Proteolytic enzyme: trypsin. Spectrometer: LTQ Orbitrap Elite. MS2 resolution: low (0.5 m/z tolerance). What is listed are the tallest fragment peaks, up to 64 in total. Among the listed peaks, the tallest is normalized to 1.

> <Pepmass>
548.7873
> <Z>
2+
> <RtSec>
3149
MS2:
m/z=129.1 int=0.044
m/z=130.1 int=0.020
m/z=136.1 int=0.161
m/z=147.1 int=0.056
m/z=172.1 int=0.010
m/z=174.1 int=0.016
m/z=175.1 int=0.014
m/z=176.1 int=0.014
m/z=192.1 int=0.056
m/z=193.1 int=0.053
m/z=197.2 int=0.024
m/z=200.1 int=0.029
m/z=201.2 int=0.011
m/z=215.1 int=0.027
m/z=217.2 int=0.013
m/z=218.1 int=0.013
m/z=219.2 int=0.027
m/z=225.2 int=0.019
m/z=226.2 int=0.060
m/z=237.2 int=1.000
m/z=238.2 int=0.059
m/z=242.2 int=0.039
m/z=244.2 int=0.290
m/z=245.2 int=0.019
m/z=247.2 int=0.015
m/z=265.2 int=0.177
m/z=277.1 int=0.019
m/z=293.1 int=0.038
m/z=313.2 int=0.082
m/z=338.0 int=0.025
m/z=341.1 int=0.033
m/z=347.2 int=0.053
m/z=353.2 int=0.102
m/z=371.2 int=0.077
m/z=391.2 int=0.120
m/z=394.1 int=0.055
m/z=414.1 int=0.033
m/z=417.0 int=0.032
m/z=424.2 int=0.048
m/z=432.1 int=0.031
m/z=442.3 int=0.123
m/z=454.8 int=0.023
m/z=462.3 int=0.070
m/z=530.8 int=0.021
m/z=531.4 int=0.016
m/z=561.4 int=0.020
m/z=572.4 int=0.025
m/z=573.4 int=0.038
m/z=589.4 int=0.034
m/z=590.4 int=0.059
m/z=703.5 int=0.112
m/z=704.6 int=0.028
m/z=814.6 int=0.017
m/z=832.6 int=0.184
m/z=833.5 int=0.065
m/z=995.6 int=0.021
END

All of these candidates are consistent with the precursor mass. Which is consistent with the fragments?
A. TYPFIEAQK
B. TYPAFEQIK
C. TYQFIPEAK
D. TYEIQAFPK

D, namely TYEIQAFPK. The number of matched b and y ions is 6 for A, 5 for B, 9 for C and 11 for D.

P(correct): 0.99
Fragment assignments:
- y1-H2O, 129.1
- Imm-Y, 136.1
- y1, 147.1
- y2-H2O, 226.2
- a2, 237.2
- y2, 244.2
- b2-H2O, 247.2
- b2, 265.2
- y3, 391.2
- b3, 394.1
- y7++, 417.0
- y4, 462.3
- y5-H2O, 572.4
- y5-NH3, 573.4
- y5, 590.4
- y6, 703.5
- y6 isotope, 704.6
- y7, 832.6
- y7 isotope, 833.5
- y8, 995.6